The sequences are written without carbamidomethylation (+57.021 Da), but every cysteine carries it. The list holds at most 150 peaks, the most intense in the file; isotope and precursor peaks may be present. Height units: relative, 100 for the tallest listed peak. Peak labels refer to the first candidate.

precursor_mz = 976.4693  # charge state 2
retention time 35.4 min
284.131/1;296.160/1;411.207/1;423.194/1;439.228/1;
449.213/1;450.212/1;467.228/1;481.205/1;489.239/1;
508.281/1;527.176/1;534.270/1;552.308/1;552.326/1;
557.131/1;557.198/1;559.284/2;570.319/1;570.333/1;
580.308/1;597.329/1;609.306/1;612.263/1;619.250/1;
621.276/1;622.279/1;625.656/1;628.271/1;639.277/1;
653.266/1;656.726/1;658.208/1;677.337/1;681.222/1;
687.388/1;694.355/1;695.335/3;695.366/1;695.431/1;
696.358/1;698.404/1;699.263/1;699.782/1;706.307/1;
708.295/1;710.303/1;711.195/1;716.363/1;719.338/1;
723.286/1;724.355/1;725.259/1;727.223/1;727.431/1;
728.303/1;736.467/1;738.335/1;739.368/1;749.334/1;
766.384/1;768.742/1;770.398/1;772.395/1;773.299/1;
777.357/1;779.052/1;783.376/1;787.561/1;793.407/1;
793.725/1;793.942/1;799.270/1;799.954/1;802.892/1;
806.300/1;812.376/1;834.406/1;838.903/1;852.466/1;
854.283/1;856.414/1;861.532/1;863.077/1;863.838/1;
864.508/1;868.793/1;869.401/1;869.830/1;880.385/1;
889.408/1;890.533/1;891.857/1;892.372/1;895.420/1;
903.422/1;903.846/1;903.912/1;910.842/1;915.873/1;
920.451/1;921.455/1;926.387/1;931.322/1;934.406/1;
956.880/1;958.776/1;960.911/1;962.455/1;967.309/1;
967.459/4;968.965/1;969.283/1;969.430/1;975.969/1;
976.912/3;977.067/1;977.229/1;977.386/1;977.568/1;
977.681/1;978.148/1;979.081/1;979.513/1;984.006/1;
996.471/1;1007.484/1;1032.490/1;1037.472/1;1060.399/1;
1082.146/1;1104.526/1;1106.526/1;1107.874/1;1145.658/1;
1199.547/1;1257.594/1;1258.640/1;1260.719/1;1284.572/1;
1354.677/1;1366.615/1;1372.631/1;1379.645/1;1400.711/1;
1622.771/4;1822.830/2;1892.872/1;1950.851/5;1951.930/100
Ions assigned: 559.284 is y4; 687.388 is y5 +K; 1032.490 is y8 +GQC; 1257.594 is y11 +GPA; 1372.631 is y12 +D; 1622.771 is y14 +HL; 869.401 is y15^2 +D; 467.228 is b4; 580.308 is b5 +L; 695.335 is b6 +D; 920.451 is b9 +GPA; 489.239 is b10^2 +G; 838.903 is b15^2; 903.422 is b16^2 +E; 449.213 is b4-H2O; 439.228 is a4; 967.459 is parent-H2O^2; 1951.930 is parent; 921.455 is b9 isotope
Best candidate: TLDHLDGPAGQCKPWEK, probability 0.90
Modifications: only the fixed ones; Elemental formula: C85H130N24O27S; Explained intensity: 70%; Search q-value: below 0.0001; Measured neutral mass: 1950.924 Da; Order taken from the database: T1-L2, G7-A9, Q11-C12, P14-W15

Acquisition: The digestion used trypsin. Measurements were performed with timsTOF Pro as the instrument.